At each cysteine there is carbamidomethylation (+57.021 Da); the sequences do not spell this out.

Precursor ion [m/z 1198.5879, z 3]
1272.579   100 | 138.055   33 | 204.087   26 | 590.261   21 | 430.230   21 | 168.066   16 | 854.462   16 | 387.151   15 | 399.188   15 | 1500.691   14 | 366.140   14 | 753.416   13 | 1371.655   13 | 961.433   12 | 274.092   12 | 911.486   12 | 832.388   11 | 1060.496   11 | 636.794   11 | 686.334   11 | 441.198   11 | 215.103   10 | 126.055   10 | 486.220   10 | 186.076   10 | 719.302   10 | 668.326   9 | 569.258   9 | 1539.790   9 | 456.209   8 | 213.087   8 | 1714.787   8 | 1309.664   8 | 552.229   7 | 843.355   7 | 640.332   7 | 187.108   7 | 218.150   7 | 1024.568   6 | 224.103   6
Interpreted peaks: y11 = 1272.579, y5 = 590.261, y4 = 430.230, b4 = 387.151, internal PSVD = 399.188, y13 = 1500.691, y12 = 1371.655, y8 = 961.433, b9 = 911.486, y7 = 832.388, y9 = 1060.496, y11++ = 636.794, b7 = 686.334, internal EVPD = 441.198, internal DV = 215.103, b5 = 486.220, y6 = 719.302, b7-H2O = 668.326, b15 = 1539.790, internal PD = 213.087, y15 = 1714.787, internal PKLEGD = 640.332, internal VS = 187.108, y2 = 218.150, b10 = 1024.568
Assignment: GDVDVSLPKLEGDLTGPSVDVEVPDVELECPDAK
Probability correct: 99%
Lower-ranked matches: none in contention
Mods: only the fixed ones | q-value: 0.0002 | Protein match: Neuroblast differentiation-associated protein AHNAK (AHNAK, Q09666) | Protein positions: 2133-2166 | Neutral mass: 3592.742 Da | Order not shown by the fragments: G1-D4, S6-L7, P8-K9, E11-T15, G16-V19, D20-V21, P24-D25, P31-D32, A33-K34

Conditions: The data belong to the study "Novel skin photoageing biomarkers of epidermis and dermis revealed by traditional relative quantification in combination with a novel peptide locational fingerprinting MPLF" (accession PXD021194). Taxonomy: Homo sapiens. enzyme=trypsin. MS used: Q Exactive.